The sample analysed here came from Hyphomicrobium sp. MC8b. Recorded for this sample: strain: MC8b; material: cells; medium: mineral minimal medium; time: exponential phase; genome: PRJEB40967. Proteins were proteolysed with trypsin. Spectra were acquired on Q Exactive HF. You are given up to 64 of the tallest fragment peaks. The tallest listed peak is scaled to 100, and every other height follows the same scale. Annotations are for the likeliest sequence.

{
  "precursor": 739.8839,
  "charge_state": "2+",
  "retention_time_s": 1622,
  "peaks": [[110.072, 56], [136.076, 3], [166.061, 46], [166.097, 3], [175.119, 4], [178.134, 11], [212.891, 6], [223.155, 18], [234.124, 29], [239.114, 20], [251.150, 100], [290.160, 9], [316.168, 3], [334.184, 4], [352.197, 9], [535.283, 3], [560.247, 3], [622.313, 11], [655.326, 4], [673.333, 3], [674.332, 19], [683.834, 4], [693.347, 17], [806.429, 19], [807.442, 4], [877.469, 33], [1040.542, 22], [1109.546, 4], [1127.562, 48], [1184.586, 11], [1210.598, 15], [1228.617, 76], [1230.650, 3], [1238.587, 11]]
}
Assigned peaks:
110.072  immonium H
136.076  immonium Y
175.119  y1
223.155  a2
239.114  internal HT
251.150  b2
316.168  y3-NH3
334.184  b3-H2O
352.197  b3
535.283  y5
622.313  y6
655.326  b6-H2O
673.333  b6
674.332  y13-H2O++
693.347  y7
806.429  y8
877.469  y9
1040.542  y10
1109.546  y11-H2O
1127.562  y11
1210.598  y12-H2O
1228.617  y12
Ranked matches:
- IHTSYALASTTTGR (99%)
Chemical formula: C63H103N19O22
Precursor mass error: +0.5 ppm
Bonds covered: 9 of 13
Source protein: DNA polymerase I (polA, A0A1I7NPU7)
Position in protein: 716-729
Residues the ladder does not order: I1-H2, T10-G13